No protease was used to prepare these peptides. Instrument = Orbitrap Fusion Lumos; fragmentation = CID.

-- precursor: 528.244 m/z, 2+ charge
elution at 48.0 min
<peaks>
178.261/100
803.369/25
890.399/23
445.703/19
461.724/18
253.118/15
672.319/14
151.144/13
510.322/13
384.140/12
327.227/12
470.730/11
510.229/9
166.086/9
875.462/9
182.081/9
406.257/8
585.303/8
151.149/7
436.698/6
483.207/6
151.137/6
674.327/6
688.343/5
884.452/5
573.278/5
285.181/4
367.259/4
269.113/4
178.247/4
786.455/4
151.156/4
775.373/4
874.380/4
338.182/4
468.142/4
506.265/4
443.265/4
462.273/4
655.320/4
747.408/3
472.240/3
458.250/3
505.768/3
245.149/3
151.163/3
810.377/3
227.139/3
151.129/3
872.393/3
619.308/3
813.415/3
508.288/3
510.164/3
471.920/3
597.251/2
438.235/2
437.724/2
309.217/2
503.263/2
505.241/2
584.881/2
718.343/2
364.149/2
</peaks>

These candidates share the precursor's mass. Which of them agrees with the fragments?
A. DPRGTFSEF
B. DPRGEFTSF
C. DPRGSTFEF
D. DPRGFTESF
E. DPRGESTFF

Answer D: DPRGFTESF.

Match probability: 99%
Annotation:
166.086,y1 +F
253.118,y2 +S
483.207,y4 +TE
470.730,y8++
573.278,b5
674.327,b6 +T
803.369,b7 +E
890.399,b8 +S
445.703,b8++
364.149,y3-H2O
461.724,y8-H2O++
872.393,b8-H2O
436.698,b8-H2O++
775.373,a7
458.250,PRGF internal
688.343,PRGFTE internal
Further peaks fit a co-eluting peptide: TAADIFKQY/2 at m/z 528.77, with y1 182.081, y3 438.235, b5 472.240, y4 585.303, b6 619.308, b7 747.408, y6 813.415, b8 875.462, y7 884.452